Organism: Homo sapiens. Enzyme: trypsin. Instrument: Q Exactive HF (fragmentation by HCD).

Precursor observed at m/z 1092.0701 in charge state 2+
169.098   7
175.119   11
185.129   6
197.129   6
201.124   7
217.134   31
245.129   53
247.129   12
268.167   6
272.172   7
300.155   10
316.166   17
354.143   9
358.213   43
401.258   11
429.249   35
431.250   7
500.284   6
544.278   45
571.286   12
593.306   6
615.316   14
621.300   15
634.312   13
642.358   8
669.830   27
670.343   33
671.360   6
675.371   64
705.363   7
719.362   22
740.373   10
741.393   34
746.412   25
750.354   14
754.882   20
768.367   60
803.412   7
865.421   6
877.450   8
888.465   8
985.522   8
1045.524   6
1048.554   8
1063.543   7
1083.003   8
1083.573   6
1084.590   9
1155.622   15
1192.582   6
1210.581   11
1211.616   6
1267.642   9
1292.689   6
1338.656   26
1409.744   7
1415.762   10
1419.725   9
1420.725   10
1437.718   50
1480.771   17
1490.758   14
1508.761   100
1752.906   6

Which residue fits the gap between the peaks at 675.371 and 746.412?
Gap of 71.041 observed, consistent with residue mass 71.037 for alanine (A).

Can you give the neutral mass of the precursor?
2182.126 Da, obtained as 2 × (m/z − 1.00728).

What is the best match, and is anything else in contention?
ESHPGLFPPTFGAVAPFLADL
Certainty: 0.99
Alternatives: -

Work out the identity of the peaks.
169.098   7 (internal AP)
175.119   11 (unassigned)
185.129   6 (internal LA)
197.129   6 (unassigned)
201.124   7 (unassigned)
217.134   31 (internal FP-CO)
245.129   53 (internal FP)
247.129   12 (y2)
268.167   6 (internal PGL)
272.172   7 (unassigned)
300.155   10 (y3-H2O)
316.166   17 (internal APF)
354.143   9 (b3)
358.213   43 (internal LFP)
401.258   11 (unassigned)
429.249   35 (internal APFL)
431.250   7 (y4)
500.284   6 (unassigned)
544.278   45 (internal PFLAD)
571.286   12 (internal PPTFGA)
593.306   6 (a6)
615.316   14 (unassigned)
621.300   15 (b6)
634.312   13 (b12(2+))
642.358   8 (unassigned)
669.830   27 (b13(2+))
670.343   33 (unassigned)
671.360   6 (unassigned)
675.371   64 (y6)
705.363   7 (unassigned)
719.362   22 (b14(2+))
740.373   10 (a7)
741.393   34 (unassigned)
746.412   25 (y7)
750.354   14 (b7-H2O)
754.882   20 (b15(2+))
768.367   60 (b7)
803.412   7 (b16(2+))
865.421   6 (b8)
877.450   8 (unassigned)
888.465   8 (unassigned)
985.522   8 (unassigned)
1045.524   6 (b10-H2O)
1048.554   8 (unassigned)
1063.543   7 (unassigned)
1083.003   8 (unassigned)
1083.573   6 (unassigned)
1084.590   9 (unassigned)
1155.622   15 (unassigned)
1192.582   6 (b11-H2O)
1210.581   11 (b11)
1211.616   6 (unassigned)
1267.642   9 (unassigned)
1292.689   6 (unassigned)
1338.656   26 (b13)
1409.744   7 (unassigned)
1415.762   10 (y14)
1419.725   9 (b14-H2O)
1420.725   10 (b14-H2O 13C)
1437.718   50 (b14)
1480.771   17 (unassigned)
1490.758   14 (b15-H2O)
1508.761   100 (b15)
1752.906   6 (unassigned)

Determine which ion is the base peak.
Ion b15 is the peak at m/z 1508.761: the first 15 residues (ESHPGLFPPTFGAVA), charge 1+.

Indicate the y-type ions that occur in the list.
y2, y4, y6, y7 and y14.

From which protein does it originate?
Nidogen-1 (NID1, P14543), residues 91 to 111.